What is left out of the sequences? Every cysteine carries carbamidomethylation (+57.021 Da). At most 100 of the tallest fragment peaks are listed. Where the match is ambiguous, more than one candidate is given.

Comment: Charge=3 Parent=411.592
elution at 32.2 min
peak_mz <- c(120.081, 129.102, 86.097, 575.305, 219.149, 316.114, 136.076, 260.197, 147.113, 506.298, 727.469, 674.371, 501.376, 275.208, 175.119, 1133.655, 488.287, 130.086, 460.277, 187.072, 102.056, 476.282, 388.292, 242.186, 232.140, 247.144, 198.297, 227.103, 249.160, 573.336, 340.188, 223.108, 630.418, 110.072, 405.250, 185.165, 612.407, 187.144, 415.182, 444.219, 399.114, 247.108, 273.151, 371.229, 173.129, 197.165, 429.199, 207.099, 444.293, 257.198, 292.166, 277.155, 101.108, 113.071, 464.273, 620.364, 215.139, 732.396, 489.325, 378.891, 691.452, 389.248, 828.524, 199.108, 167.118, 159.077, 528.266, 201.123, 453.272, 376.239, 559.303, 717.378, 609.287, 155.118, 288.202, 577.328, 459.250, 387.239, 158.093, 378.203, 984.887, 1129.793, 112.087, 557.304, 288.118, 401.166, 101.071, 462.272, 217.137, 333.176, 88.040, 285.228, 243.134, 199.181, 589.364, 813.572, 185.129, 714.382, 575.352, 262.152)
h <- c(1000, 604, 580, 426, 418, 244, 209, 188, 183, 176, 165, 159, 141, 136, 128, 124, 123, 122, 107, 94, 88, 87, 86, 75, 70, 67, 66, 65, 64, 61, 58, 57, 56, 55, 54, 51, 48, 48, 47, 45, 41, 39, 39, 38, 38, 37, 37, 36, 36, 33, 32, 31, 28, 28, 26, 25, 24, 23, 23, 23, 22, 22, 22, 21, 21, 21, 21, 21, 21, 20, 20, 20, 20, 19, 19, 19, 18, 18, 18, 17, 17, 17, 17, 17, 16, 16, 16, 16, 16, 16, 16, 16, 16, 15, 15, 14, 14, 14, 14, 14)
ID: KYLTPEIIKK, 99%
Modified residues: none
Formula: C59H101N13O15
Calculated mass: 1231.7540 Da
Explained intensity: 38%
Bonds covered: 8 of 9
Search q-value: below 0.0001
Order taken from the database: K1-Y2
Ion assignments:
129.102: y1-H2O
86.097: immonium L/I
136.076: immonium Y
147.113: y1
506.298: b4
727.469: y6
501.376: y4
275.208: y2
488.287: b4-H2O
130.086: y1-NH3
102.056: immonium E
388.292: y3
340.188: internal PEI
630.418: y5
405.250: b3
612.407: y5-H2O
257.198: y2-H2O
292.166: b2
101.108: a1
732.396: b6
828.524: y7
453.272: internal PEII
387.239: b3-H2O
378.203: internal YLT
714.382: b6-H2O

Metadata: Organism: Schistosoma mansoni. Peptides were produced with trypsin as the protease.